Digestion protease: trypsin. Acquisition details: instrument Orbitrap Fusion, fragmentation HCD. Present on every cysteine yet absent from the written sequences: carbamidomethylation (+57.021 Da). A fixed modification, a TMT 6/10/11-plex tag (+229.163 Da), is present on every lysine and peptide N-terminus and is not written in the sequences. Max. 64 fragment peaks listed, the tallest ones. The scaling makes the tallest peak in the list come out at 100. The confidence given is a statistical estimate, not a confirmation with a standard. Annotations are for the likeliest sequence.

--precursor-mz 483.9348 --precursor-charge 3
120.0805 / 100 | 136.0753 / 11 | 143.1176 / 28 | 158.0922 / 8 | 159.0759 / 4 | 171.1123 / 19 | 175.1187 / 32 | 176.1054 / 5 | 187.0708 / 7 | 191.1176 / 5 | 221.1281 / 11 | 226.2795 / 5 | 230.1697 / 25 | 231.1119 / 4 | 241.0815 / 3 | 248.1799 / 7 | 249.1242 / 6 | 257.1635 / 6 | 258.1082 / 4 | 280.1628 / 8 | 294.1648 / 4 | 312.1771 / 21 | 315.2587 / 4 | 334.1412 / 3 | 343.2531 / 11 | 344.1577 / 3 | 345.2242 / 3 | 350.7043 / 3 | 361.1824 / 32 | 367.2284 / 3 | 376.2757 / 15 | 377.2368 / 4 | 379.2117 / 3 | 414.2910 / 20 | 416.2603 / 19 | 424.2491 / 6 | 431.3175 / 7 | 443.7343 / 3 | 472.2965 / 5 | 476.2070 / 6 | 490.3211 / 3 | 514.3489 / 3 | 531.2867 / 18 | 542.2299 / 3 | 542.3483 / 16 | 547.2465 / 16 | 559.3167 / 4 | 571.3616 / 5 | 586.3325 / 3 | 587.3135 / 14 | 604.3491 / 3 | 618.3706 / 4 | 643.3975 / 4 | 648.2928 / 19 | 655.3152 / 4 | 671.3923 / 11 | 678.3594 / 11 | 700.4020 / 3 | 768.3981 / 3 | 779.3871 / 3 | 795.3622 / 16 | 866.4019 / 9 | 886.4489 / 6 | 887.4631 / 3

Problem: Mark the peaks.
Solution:
120.0805 → F immonium
143.1176 → int AV-CO
158.0922 → y1-NH3
159.0759 → int DA-CO
171.1123 → int AV
175.1187 → y1
187.0708 → int DA
221.1281 → int TF-CO
230.1697 → tag ion
231.1119 → int TF-H2O
249.1242 → int TF
257.1635 → y2-NH3
258.1082 → int QE
315.2587 → a1
334.1412 → int FDA
343.2531 → b1
345.2242 → y3
414.2910 → b2
416.2603 → y4
514.3489 → a3
531.2867 → y5
542.3483 → b3
643.3975 → a4
671.3923 → b4
678.3594 → y6

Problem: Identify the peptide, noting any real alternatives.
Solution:
1) IAQETFDAAVR: 99%

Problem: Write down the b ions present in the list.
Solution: b1, b2, b3 and b4.